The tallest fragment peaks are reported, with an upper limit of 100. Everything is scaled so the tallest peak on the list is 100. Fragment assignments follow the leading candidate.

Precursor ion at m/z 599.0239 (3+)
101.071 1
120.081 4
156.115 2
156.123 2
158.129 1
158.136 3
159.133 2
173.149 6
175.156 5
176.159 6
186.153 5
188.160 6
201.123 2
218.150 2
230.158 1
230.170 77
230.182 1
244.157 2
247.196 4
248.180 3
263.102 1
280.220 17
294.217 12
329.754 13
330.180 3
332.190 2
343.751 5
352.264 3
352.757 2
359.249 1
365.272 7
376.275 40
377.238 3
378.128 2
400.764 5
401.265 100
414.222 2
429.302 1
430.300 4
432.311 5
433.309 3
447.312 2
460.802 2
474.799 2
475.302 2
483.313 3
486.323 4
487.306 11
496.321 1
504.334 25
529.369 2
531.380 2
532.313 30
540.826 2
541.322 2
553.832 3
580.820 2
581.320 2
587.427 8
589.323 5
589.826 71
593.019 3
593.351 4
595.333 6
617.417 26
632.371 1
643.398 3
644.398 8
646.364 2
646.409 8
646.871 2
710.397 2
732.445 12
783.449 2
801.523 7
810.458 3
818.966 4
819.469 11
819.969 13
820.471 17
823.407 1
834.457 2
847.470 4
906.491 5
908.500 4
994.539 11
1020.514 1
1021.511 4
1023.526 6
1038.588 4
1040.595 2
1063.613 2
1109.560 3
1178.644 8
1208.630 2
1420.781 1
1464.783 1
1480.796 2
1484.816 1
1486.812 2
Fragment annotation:
376.275: y1
504.334: y2
617.417: y3
732.445: y4
847.470: y5
994.539: y6
1109.560: y7
1208.630: y8
587.427: b1
294.217: b1++
343.751: b2++
801.523: b3
401.265: b3++
474.799: b4++
1063.613: b5
532.313: b5++
1178.644: b6
589.826: b6++
646.364: b7++
710.397: b8++
359.249: y1-NH3
486.323: y2-H2O
487.306: y2-NH3
244.157: y2-NH3++
580.820: b6-H2O++
593.019: prec-H2O+++
593.351: prec-NH3+++
263.102: int(DF)
378.128: int(DFD)
101.071: imm. Q
120.081: imm. F
230.170: whole tag
475.302: b4++ 13C
581.320: b6-H2O++ 13C
646.871: b7++ 13C
Interpretation: (+229.16)-K(+229.16)VDFDDIQK(+229.16) (0.99)
Precursor error: +0.2 ppm
Intensity explained: 66%
Bond coverage: 8 of 8
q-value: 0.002
Neutral mass: 1794.050 Da
Peptide ends: one end was not made by the enzyme

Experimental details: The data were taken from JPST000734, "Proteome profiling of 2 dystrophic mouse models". The sample comes from Mus musculus. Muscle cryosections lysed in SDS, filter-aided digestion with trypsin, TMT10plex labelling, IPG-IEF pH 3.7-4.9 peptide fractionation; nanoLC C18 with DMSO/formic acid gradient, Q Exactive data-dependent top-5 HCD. Recorded for this sample: strain: C57BL/6 background; material: tibialis anterior muscle; health: mixed: healthy and Duchenne muscular dystrophy models; multiplexed genotypes: wild type, mdx, mdx52 (3 mice each); fraction: IEF fraction 50. The proteins were cleaved with trypsin. The instrument was Q Exactive, and the fragmentation method was HCD.